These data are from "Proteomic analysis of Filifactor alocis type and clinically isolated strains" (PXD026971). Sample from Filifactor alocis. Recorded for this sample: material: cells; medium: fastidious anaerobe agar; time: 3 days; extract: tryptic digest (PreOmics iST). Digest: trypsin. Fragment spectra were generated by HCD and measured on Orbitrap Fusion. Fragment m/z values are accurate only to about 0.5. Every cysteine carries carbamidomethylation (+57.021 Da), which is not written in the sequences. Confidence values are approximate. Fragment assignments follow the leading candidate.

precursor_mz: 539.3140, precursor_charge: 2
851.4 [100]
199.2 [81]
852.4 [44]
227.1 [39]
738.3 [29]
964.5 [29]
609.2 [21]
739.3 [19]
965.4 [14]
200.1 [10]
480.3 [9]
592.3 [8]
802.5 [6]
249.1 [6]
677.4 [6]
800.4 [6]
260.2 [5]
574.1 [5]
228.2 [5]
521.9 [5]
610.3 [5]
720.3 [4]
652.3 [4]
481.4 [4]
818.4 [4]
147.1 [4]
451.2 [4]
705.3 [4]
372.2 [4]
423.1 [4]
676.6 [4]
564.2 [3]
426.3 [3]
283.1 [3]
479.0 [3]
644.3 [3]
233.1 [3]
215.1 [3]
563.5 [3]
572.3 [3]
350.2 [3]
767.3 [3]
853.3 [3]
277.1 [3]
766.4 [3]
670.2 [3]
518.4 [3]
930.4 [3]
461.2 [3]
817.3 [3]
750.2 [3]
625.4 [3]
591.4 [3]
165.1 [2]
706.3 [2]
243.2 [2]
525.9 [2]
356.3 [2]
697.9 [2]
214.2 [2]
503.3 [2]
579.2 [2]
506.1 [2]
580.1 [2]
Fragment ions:
147.1,y1 +K
260.2,y2 +I
480.3,y4 +GY
609.2,y5 +E
738.3,y6 +E
851.4,y7 +L
964.5,y8 +L
227.1,b2 +IL
818.4,b7
243.2,y2-NH3
592.3,y5-NH3
720.3,y6-H2O
451.2,b4-H2O
800.4,b7-H2O
199.2,a2
481.4,y4 13C
610.3,y5 13C
852.4,y7 13C
965.4,y8 13C
Candidates: {"ILLEEGYIK": "99%"}
Mods: none | Formula: C51H84N10O15 | Precursor mass error: +1.6 ppm | Protein match: Small ribosomal subunit protein uS8 (rpsH, D6GQ58) | Protein positions: 39-47 | Protein's organism: Filifactor alocis | Neutral mass: 1076.613 Da | Order taken from the database: G6-Y7